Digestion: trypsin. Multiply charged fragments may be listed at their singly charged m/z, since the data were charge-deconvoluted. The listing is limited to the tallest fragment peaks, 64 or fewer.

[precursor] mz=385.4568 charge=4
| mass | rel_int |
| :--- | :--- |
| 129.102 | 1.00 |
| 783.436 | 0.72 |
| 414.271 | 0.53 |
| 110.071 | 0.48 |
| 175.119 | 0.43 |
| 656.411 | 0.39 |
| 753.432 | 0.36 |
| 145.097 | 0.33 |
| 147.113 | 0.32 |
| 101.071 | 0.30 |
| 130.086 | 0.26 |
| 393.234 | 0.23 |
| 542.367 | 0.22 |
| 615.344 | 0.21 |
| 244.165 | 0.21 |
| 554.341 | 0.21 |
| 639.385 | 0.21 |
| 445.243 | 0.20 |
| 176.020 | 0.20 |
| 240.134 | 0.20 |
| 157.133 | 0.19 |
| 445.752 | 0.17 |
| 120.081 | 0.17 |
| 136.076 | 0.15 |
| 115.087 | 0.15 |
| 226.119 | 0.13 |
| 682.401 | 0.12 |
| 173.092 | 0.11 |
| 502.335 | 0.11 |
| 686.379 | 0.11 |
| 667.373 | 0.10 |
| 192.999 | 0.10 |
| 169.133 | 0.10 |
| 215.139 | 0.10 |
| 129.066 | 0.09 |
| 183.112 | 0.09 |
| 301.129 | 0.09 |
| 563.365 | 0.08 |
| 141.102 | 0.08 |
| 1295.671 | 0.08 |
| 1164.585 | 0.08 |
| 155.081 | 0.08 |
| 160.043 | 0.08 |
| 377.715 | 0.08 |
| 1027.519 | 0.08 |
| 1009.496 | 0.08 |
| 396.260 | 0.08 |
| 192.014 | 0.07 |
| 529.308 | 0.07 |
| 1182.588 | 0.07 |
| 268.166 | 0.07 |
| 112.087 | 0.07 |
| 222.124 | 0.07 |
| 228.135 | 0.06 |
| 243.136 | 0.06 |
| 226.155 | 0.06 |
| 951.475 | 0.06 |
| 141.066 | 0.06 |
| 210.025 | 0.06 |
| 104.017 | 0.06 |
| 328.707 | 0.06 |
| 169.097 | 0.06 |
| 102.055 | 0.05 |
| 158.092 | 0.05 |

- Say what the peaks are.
  immonium Q (101.071), immonium E (102.055), immonium H (110.071), immonium R-NH3 (112.087), y1-H2O (129.102), y1-NH3 (130.086), immonium Y (136.076), a2 (145.097), y1 (147.113), b2-H2O (155.081), b2 (173.092), b3-H2O (226.119), y6^3 (228.135), y8^2 (445.752), y5 (554.341), y6 (682.401), y7 (753.432), y10-H2O (1164.585), y10 (1182.588), y11 (1295.671)

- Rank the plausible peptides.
  TAALEYHAQPRPGK
Posterior probability: 98%

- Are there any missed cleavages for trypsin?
  No site was missed.